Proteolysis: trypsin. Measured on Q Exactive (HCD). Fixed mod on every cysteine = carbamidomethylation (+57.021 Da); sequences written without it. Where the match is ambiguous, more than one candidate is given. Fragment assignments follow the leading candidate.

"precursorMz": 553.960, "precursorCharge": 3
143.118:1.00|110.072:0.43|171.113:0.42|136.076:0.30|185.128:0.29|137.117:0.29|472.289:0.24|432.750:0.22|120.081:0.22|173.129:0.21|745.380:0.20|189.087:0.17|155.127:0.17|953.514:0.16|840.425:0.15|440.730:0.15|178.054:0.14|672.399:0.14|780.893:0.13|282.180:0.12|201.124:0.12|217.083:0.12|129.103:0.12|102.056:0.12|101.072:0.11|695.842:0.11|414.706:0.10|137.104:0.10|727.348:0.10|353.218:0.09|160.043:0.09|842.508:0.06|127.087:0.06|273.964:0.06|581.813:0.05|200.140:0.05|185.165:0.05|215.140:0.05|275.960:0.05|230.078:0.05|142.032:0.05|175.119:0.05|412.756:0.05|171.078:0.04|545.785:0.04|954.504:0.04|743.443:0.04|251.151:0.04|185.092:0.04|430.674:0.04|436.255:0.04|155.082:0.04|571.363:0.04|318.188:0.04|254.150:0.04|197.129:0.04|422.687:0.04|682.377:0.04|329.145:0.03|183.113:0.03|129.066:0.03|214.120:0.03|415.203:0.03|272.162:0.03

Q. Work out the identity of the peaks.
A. y1 at 185.128, y5 at 727.348, y6 at 840.425, y7 at 953.514, y8++ at 545.785, y11++ at 695.842, y12++ at 745.380, y13++ at 780.893, b2 at 171.113, a2 at 143.118, internal VN at 214.120, internal ND at 230.078, internal HL at 251.151, internal VND at 329.145, immonium Q at 101.072, immonium H at 110.072, immonium Y at 136.076

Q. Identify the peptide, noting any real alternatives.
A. VAVNDAHLLQYNHR(+10)
Confidence: 99%

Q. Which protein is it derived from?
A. Galectin-3 (LGALS3, P17931, Homo sapiens), residues 211 to 224.

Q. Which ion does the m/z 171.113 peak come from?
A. The m/z 171.113 peak is b2, meaning the first 2 residues (VA), charge 1+.

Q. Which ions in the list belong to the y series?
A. y1, y5, y6, y7, y8, y11, y12 and y13.